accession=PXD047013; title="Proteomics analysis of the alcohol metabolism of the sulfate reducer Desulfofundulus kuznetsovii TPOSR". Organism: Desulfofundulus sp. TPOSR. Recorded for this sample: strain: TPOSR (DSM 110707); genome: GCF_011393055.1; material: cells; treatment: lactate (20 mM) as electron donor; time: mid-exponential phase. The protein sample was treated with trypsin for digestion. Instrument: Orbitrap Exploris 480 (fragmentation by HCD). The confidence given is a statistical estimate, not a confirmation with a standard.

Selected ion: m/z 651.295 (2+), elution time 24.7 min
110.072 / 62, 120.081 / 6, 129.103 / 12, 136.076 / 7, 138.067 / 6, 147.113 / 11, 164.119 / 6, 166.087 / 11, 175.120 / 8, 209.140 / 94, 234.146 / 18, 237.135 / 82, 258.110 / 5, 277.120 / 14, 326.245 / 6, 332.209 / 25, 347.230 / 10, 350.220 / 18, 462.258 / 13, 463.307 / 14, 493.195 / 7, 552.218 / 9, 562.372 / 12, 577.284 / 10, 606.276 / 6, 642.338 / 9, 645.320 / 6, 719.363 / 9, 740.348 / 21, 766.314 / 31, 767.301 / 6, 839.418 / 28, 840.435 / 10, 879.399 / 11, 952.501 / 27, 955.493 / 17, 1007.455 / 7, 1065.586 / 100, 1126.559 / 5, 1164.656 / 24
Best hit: HADNNVDIQEF 90%
Elemental formula: C55H80N16O21; Theoretical neutral mass: 1300.5684 Da; Bonds covered: 5 of 10; Observed mass: 1300.575 Da; Termini: one end was not made by the enzyme
Peak annotations: 110.072 (imm(H)), 766.314 (b7), 277.120 (y2-H2O), 879.399 (b8), 166.087 (y1), 552.218 (b5), 1007.455 (b9), 120.081 (imm(F))